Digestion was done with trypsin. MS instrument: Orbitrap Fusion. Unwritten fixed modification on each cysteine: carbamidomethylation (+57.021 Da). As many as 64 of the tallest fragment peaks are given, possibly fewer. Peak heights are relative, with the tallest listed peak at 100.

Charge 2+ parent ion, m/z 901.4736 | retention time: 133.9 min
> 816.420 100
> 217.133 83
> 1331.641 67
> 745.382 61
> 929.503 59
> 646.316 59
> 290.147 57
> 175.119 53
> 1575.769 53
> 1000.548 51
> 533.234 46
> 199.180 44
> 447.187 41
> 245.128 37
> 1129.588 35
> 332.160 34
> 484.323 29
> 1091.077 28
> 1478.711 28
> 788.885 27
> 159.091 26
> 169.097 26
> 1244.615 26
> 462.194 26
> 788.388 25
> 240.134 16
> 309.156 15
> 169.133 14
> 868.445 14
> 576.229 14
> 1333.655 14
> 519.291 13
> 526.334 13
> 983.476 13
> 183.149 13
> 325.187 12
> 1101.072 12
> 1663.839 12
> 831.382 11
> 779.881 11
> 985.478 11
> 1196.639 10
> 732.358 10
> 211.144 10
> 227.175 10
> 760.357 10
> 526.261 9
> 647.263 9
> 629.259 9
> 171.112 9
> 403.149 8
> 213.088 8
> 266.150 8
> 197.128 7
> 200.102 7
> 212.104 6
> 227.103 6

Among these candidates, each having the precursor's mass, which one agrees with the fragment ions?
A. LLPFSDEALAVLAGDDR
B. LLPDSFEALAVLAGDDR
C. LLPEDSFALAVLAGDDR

A

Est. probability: 0.99
Marked peaks:
171.112,int. AV
175.119,y1
183.149,int. LP-CO
199.180,a2
211.144,int. LP
217.133,int. PF-CO
227.175,b2
245.128,int. PF
290.147,y2
332.160,int. PFS
403.149,int. SDEA
447.187,int. PFSD
462.194,y4
533.234,y5
576.229,int. PFSDE
646.316,y6
647.263,int. PFSDEA
745.382,y7
779.881,y15-NH3^2
788.388,y15^2
788.885,y15^2 isotope
816.420,y8
929.503,y9
1000.548,y10
1129.588,y11
1244.615,y12
1331.641,y13
1478.711,y14
1575.769,y15